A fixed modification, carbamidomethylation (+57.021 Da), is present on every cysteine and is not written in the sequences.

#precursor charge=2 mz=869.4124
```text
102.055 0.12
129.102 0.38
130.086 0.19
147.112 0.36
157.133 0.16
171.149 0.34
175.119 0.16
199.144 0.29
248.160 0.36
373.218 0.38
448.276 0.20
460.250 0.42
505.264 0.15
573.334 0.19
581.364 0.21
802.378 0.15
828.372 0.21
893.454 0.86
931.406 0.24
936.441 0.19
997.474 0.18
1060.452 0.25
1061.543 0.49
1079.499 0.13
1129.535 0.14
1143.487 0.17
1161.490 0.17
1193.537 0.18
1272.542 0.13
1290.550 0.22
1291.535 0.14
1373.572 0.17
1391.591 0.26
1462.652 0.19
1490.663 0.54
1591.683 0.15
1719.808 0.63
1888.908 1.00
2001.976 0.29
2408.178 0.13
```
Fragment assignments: 147.11 y1 +K | 248.16 y2 +T | 448.28 y4 +TV | 936.44 y8 | 802.38 b6 | 931.41 b7 +E | 1060.45 b8 +E | 1161.49 b9 +T | 1290.55 b10 +E | 1391.59 b11 +T | 1490.66 b12 +V | 1591.68 b13 +T | 129.10 y1-H2O | 130.09 y1-NH3 | 1143.49 b9-H2O | 1272.54 b10-H2O | 1373.57 b11-H2O | 102.06 immonium E
Best hit: (-17.03)-QERYEIEETETVTK
Probability: 99%
Mods: cyclisation to pyroglutamate on the N-terminus
Formula: C74H116N18O30
Calculated mass: 1736.8105 Da
Precursor error: -0.1 ppm
Intensity explained: 38%
Bonds covered: 8 of 13
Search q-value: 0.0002
Protein: Caldesmon (CALD1, Q05682)
Protein positions: 157-170
Residues whose order the peaks leave open: Q1-I6

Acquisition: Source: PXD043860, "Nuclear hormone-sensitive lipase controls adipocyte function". Organism: Homo sapiens. Digestion: trypsin. Analysis was carried out on Q Exactive. Charge deconvolution was applied to those fragments whose charge was readable.